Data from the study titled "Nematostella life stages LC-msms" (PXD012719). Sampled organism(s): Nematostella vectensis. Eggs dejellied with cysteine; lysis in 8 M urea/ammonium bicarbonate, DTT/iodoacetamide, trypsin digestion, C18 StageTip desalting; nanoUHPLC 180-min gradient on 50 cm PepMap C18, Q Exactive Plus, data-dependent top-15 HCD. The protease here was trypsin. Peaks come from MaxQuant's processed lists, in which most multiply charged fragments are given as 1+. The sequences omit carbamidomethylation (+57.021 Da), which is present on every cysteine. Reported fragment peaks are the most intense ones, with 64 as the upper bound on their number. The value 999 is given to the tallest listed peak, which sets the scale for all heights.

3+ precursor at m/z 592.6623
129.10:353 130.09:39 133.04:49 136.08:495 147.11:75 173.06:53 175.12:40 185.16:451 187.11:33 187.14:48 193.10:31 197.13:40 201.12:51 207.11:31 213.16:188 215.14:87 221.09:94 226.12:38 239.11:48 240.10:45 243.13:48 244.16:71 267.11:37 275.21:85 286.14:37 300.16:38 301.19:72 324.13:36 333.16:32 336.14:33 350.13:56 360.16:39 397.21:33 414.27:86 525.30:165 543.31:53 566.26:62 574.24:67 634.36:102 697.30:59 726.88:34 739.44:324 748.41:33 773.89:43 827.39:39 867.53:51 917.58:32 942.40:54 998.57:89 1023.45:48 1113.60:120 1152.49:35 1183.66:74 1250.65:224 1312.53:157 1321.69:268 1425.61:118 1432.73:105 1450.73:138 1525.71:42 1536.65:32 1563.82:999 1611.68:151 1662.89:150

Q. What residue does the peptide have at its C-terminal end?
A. K, that is, lysine.

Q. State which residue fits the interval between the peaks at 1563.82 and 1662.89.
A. Subtraction gives 99.07, which matches the residue mass of valine (V) (99.07).

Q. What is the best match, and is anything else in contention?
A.
#1 LVLEAHDMKPVELGPK (99%)

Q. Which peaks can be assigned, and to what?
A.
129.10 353 y1-H2O
130.09 39 y1-NH3
133.04 49 n/a
136.08 495 n/a
147.11 75 y1
173.06 53 n/a
175.12 40 n/a
185.16 451 a2
187.11 33 n/a
187.14 48 n/a
193.10 31 n/a
197.13 40 internal PV
201.12 51 n/a
207.11 31 n/a
213.16 188 b2
215.14 87 internal LE-CO
221.09 94 n/a
226.12 38 n/a
239.11 48 n/a
240.10 45 n/a
243.13 48 internal LE
244.16 71 y2
267.11 37 n/a
275.21 85 n/a
286.14 37 n/a
300.16 38 internal ELG
301.19 72 y3
324.13 36 internal AHD
333.16 32 n/a
336.14 33 n/a
350.13 56 n/a
360.16 39 n/a
397.21 33 internal ELGP
414.27 86 y4
525.30 165 y5-H2O
543.31 53 y5
566.26 62 n/a
574.24 67 n/a
634.36 102 n/a
697.30 59 n/a
726.88 34 n/a
739.44 324 y7
748.41 33 n/a
773.89 43 n/a
827.39 39 n/a
867.53 51 y8
917.58 32 n/a
942.40 54 n/a
998.57 89 y9
1023.45 48 n/a
1113.60 120 y10
1152.49 35 n/a
1183.66 74 n/a
1250.65 224 y11
1312.53 157 n/a
1321.69 268 y12
1425.61 118 n/a
1432.73 105 y13-H2O
1450.73 138 y13
1525.71 42 n/a
1536.65 32 n/a
1563.82 999 y14
1611.68 151 n/a
1662.89 150 y15

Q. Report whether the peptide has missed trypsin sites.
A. No missed cleavages.

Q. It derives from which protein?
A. Histidine ammonia-lyase (NEMVEDRAFT_v1g160941, A7RNI1), residues 286 to 301.